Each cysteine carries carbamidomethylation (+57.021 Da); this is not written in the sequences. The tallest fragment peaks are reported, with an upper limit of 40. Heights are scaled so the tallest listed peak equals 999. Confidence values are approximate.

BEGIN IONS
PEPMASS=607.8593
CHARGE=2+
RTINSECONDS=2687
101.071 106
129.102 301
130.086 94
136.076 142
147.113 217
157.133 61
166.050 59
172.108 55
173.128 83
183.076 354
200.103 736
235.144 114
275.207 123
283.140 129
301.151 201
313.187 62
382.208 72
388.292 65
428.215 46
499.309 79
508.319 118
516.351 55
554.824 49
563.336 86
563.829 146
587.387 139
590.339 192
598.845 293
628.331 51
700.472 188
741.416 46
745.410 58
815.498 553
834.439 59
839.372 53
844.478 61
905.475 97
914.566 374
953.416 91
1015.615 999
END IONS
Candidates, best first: {"AQTVDLAQIKK": "almost certain, 99%"}
Chemical formula: C53H95N15O17
Precursor mass error: +0.8 ppm
Bond coverage: 9 of 10
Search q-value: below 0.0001
Protein match: Multifunctional fusion protein (secF, A0A3E4L2A3)
Observed mass: 1213.704 Da
Stretches of unproven order: A1-Q2
Fragment matches:
- y(9), 1015.615
- b(2), 200.103
- y(7), 815.498
- y(8), 914.566
- b(2)-NH3, 183.076
- y(1)-H2O, 129.102
- y(1), 147.113
- b(3), 301.151
- y(6), 700.472
- y(10)-NH3²⁺, 563.829
- y(5), 587.387
- b(3)-H2O, 283.140
- y(2), 275.207
- immonium Q, 101.071
- y(1)-NH3, 130.086
- y(10)-H2O²⁺, 563.336
- y(9)-H2O²⁺, 499.309
- b(4)-H2O, 382.208
- y(3), 388.292
- int LAQ, 313.187
- a(2), 172.108
- y(4), 516.351
- b(6), 628.331
- int DLAQ, 428.215

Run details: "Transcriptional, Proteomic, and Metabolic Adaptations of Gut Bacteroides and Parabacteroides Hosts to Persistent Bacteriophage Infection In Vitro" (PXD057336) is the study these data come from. The sample was digested using trypsin. MS instrument: Orbitrap Exploris 480 | fragmentation: HCD.